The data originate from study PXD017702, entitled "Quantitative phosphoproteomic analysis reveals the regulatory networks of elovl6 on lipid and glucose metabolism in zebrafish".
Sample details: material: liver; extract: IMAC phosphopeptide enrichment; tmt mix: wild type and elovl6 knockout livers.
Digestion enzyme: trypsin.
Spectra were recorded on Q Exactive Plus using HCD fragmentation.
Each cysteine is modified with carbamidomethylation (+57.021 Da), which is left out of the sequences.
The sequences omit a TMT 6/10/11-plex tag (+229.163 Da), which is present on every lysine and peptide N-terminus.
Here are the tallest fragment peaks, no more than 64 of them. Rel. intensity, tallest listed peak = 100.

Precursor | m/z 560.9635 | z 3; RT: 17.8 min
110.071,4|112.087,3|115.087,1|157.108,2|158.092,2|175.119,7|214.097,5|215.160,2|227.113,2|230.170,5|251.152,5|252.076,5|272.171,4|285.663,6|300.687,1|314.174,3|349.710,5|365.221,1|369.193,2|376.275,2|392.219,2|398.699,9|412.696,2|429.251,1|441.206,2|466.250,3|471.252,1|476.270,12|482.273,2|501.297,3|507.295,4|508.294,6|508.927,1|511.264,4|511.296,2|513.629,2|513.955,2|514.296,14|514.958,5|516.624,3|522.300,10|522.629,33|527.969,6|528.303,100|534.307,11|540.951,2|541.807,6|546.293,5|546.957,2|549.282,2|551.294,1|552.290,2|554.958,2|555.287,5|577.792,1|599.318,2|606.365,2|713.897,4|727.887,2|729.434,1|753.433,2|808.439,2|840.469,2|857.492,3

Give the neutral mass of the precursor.
Taking the proton mass 1.00728 off the m/z and then multiplying by 3 gives 1679.869 Da.

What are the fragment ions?
175.119 = y1, 272.171 = y2, 729.434 = y6, 365.221 = y6^2+, 857.492 = y8, 429.251 = y8^2+, 507.295 = y10^2+, 501.297 = b2, 251.152 = b2^2+, 412.696 = b5^2+, 441.206 = b6^2+, 157.108 = y1-18, 158.092 = y1-17, 840.469 = y8-17, 541.807 = y11-98^2+, 599.318 = y12-98^2+, 285.663 = b3-98^2+, 314.174 = b4-98^2+, 392.219 = b6-98^2+, 471.252 = b8-98^2+, 528.303 = prec-98^3+, 554.958 = prec-18^3+, 555.287 = prec-17^3+, 112.087 = imm R-17, 230.170 = tag ion

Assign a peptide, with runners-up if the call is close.
RDS[+79.9663]GVGASLTRPR 99%

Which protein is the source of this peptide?
StAR-related lipid transfer protein 13 isoform X1 (stard13a, A0AC58GN08), residues 586 to 598.

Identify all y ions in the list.
y1, y2, y6, y8 and y10.